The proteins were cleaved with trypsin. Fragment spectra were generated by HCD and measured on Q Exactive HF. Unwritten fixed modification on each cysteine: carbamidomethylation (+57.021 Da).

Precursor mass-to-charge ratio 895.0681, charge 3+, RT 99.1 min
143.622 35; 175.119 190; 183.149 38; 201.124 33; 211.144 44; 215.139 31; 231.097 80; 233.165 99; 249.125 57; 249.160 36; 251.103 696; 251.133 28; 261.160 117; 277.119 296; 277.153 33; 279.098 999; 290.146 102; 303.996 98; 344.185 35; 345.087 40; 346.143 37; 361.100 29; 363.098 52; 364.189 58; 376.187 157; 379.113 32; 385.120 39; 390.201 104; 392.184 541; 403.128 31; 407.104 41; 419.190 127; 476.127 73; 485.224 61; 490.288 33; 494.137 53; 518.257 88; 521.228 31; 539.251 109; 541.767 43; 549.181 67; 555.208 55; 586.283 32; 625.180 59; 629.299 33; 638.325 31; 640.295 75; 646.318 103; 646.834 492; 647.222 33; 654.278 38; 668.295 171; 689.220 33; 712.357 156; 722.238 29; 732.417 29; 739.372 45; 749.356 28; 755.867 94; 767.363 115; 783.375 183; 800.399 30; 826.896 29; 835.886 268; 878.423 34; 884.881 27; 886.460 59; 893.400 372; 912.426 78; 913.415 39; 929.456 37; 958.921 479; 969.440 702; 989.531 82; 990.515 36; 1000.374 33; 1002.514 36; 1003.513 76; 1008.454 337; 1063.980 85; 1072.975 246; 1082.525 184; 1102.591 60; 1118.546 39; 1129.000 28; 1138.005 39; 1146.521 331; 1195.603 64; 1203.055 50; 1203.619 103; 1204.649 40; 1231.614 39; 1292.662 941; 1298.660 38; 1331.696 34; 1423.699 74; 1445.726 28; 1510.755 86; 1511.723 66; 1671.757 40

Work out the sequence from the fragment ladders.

Neutral mass 2682.182 Da (precursor m/z 895.0681, 3+).

Reading from the C-terminal end, the y series starts at water plus a proton (19.018):
y1 175.119: +156.101 = R
y2 290.146: +115.027 = D
y3 419.190: +129.044 = E
y4 518.257: +99.067 = V
y5 646.318: +128.061 = Q
y6 783.375: +137.057 = H
y7 912.426: +129.051 = E
y8 969.440: +57.014 = G
y9 1082.525: +113.085 = L/I
y10 1195.603: +113.078 = L/I
y11 1292.662: +97.059 = P
y12 1423.699: +131.037 = M
MH+ minus the last y ion: 1259.49 = unidentified residues

b series, reading in from the N-terminus, initial value a proton (1.007):
b2 279.098: +278.091 = a gap that may be D + Y, or F + M, or M + M(+15.99) (this step gives no order)
b3 392.184: +113.086 = L/I
b4 539.251: +147.067 = F
b5 668.295: +129.044 = E
b6 767.363: +99.068 = V

Joining the ladders at b 767.363 and y 1423.699: 493.14 = unidentified residues

Result: [278.091]LFEV[493.14]MPLLGEHQVEDR, incomplete where a mass is shown. L = Leu or Ile.

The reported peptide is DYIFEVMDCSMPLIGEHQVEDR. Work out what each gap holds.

278.091: DY, 278.090 by calculation
493.14: MDC[Carbamidomethyl]S, 493.130 by calculation
Calculated mass 2682.176 Da; observed 2682.182 Da.

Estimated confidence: 0.99
Peak identities: 175.119: y1 | 290.146: y2 | 419.190: y3 | 518.257: y4 | 646.318: y5 | 783.375: y6 | 912.426: y7 | 969.440: y8 | 485.224: y8^2 | 1082.525: y9 | 541.767: y9^2 | 1195.603: y10 | 1292.662: y11 | 646.834: y11^2 | 1423.699: y12 | 712.357: y12^2 | 755.867: y13^2 | 835.886: y14^2 | 893.400: y15^2 | 958.921: y16^2 | 1008.454: y17^2 | 1072.975: y18^2 | 1146.521: y19^2 | 1203.055: y20^2 | 279.098: b2 | 392.184: b3 | 539.251: b4 | 668.295: b5 | 767.363: b6 | 638.325: y11-NH3^2 | 884.881: y15-NH3^2 | 1063.980: y18-H2O^2 | 1138.005: y19-NH3^2 | 749.356: b6-H2O | 251.103: a2 | 364.189: a3 | 640.295: a5 | 739.372: a6 | 183.149: internal PL-CO | 211.144: internal PL | 233.165: internal IF-CO | 249.125: internal FE-CO | 249.160: internal YI-CO | 261.160: internal IF | 277.119: internal FE | 277.153: internal YI | 345.087: internal DCS-H2O | 346.143: internal VMD | 361.100: internal CSM-H2O | 363.098: internal DCS | 376.187: internal FEV | 379.113: internal CSM | 390.201: internal IFE | 407.104: internal MDC | 494.137: internal MDCS